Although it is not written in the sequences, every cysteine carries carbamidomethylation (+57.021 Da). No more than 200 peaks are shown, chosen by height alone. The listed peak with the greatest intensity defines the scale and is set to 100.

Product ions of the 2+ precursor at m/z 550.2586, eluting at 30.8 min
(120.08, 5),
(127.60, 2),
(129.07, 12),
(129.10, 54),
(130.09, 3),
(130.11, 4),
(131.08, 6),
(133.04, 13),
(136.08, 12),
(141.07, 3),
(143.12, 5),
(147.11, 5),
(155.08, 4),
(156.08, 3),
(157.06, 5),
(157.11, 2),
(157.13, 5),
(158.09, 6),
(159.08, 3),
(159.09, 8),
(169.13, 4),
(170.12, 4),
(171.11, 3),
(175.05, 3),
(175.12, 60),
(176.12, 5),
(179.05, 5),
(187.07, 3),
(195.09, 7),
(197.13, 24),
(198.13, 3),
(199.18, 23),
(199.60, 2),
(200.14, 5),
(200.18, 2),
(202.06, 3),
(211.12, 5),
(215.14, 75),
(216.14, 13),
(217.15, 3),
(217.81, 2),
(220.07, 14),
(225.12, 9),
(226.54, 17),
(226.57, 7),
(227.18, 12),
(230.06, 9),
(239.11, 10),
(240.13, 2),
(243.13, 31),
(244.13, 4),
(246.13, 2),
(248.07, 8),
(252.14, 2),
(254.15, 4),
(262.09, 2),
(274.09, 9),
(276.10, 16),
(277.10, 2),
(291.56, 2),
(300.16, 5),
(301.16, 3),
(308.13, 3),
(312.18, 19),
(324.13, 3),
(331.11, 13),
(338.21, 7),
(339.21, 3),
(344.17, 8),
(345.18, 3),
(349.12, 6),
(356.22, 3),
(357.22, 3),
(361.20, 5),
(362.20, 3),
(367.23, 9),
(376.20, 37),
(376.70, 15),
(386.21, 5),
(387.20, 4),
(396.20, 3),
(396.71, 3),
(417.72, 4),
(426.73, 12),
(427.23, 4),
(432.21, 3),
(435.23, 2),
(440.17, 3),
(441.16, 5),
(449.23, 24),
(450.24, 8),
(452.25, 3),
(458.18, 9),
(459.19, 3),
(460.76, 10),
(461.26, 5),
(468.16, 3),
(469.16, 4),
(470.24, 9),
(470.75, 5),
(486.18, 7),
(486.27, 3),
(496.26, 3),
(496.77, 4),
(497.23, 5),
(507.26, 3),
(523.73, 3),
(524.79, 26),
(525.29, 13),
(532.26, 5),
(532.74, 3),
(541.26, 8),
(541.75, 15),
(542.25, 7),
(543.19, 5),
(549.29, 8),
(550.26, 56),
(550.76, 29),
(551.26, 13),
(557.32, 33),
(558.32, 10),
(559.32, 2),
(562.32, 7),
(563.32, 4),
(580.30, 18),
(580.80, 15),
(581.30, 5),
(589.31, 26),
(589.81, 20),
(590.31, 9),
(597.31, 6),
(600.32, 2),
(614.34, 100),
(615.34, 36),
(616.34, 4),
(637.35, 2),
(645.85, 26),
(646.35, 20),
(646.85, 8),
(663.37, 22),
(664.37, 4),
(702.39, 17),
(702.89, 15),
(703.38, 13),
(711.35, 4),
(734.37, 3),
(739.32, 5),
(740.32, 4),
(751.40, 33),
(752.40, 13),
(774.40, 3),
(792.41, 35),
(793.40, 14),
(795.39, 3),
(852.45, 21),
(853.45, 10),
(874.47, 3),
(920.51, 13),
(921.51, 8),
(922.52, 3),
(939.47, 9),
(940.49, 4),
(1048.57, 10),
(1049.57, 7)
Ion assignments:
- y1, 175.12
- y2, 361.20
- y4, 557.32
- y5, 614.34
- y6, 751.40
- y6^2+, 376.20
- y7, 852.45
- y7^2+, 426.73
- y8, 939.47
- y8^2+, 470.24
- b2, 248.07
- b3, 349.12
- b4, 486.18
- b5, 543.19
- b7, 739.32
- y1-18, 157.11
- y1-17, 158.09
- y2-17, 344.17
- y5-17, 597.31
- y6-17, 734.37
- y7-18^2+, 417.72
- b2-18, 230.06
- b3-18, 331.11
- b4-18, 468.16
- a1, 133.04
- a2, 220.07
- a4, 458.18
- parent-18^2+, 541.26
- parent-17^2+, 541.75
- parent^2+, 550.26
- internal-GPV, 254.15
- imm W, 159.09
- y1 iso1, 176.12
- y2-17 iso1, 345.18
- y2 iso1, 362.20
- y6^2+ iso1, 376.70
- y7^2+ iso1, 427.23
- a4 iso1, 459.19
- y8^2+ iso1, 470.75
- parent-17^2+ iso1, 542.25
- parent^2+ iso1, 550.76
- parent^2+ iso2, 551.26
- y4 iso1, 558.32
- y4 iso2, 559.32
- y5 iso1, 615.34
- y5 iso2, 616.34
- b7 iso1, 740.32
- y6 iso1, 752.40
- y7 iso1, 853.45
Sequences that fit:
* CSTHGPVWR 0.99
Molecular formula: C47H70N16O13S
Explained intensity: 41%
Cleavages seen: 7 of 8
Protein: Flavoprotein (Ferpe_0664, H9UB99)
Species: Fervidobacterium pennivorans
Peptide ends: one end was not made by the enzyme
Order not shown by the fragments: P6-V7

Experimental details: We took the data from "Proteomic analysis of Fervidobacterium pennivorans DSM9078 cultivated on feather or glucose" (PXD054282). Sample: Fervidobacterium pennivorans DSM 9078. Experimental condition: strain: DSM 9078; genome: CP003260. The proteins underwent trypsin digestion. Measured on Orbitrap Exploris 480.